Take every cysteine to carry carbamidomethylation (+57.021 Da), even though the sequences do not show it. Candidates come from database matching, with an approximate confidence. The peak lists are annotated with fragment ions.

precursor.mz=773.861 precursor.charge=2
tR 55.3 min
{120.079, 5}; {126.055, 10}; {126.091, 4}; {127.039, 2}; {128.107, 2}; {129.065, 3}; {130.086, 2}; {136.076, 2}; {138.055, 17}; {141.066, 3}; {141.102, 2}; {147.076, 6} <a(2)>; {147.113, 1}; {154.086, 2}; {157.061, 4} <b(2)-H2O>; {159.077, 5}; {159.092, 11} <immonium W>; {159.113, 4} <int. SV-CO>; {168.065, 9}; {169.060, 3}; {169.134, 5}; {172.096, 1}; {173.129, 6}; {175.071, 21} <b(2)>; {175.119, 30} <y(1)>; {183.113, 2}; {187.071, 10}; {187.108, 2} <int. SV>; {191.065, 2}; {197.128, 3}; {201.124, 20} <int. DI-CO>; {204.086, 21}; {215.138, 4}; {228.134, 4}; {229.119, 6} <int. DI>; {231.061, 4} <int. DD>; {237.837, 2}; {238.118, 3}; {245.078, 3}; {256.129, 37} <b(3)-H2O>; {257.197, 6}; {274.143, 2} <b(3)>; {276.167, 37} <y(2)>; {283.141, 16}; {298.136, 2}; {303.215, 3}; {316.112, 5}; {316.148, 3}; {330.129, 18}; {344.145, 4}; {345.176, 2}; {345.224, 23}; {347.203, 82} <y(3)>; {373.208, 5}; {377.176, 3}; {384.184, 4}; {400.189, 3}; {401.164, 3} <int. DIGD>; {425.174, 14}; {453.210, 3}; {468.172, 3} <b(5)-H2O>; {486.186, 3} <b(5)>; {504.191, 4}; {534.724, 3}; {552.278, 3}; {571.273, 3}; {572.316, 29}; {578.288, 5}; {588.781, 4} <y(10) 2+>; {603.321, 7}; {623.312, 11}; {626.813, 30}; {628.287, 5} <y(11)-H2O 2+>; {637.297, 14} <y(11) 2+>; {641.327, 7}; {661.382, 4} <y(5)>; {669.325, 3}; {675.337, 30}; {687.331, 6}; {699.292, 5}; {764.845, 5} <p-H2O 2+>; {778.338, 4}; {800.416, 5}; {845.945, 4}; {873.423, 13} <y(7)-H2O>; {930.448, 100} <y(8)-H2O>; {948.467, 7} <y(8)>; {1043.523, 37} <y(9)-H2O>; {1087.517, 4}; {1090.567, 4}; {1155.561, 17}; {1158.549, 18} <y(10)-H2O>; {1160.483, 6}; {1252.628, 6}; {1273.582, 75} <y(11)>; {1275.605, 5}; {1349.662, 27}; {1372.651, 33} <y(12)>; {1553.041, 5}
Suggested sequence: SSVN[-17.0265]DIGDDWKATR
Posterior probability: 90%
Modified residues: ammonia loss on N4
Calculated monoisotopic mass: 1545.7059 Da
Matched intensity: 55%
Bond coverage: 9 of 13
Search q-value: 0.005
Protein match: Avidin (AVD, P02701)
Residues: 125-138
Residues whose order the peaks leave open: G7-D9, W10-K11

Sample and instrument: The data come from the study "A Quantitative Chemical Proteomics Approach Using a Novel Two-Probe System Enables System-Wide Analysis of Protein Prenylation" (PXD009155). Species listed for the study: Homo sapiens and Mus musculus. Cleaved with trypsin. These spectra were measured on Q Exactive.